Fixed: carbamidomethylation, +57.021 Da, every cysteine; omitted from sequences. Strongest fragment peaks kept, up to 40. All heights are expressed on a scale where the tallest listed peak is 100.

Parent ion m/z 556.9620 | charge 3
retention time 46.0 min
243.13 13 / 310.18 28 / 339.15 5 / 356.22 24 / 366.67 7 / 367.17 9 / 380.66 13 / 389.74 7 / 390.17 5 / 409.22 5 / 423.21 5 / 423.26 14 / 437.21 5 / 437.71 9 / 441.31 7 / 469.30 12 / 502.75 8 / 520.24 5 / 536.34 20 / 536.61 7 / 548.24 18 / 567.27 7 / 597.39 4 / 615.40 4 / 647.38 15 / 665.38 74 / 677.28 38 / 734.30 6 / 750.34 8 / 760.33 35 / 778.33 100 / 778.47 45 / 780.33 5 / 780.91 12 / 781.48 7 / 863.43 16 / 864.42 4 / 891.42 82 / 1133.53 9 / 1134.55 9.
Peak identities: y2 310.18, y3 423.26, y4 536.34, y5 665.38, y6 778.47, y6 2+ 389.74, b4 548.24, b5 677.28, b5 2+ 339.15, b6 778.33, b7 891.42, b8 2+ 502.75, b9 1133.53, b9 2+ 567.27, y5-H2O 647.38, b6-H2O 760.33, b6-H2O 2+ 380.66, b7-H2O 2+ 437.21, b7-NH3 2+ 437.71, internal-LE 243.13, internal-LLE 356.22, internal-LLEL 469.30
Peptide call: DRFEETLLELLKY [high, 99%]
Mods: none
Chemical formula: C77H121N17O24
Calculated mass: 1667.8770 Da
Precursor neutral mass: 1667.864 Da

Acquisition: The sample originates from Flavobacterium sp. F52. Recorded for this sample: strain: DSM2064 (UW101); material: whole cells; medium: minimal A medium with glucose. The protease used was trypsin. Instrument for these spectra: Orbitrap Fusion.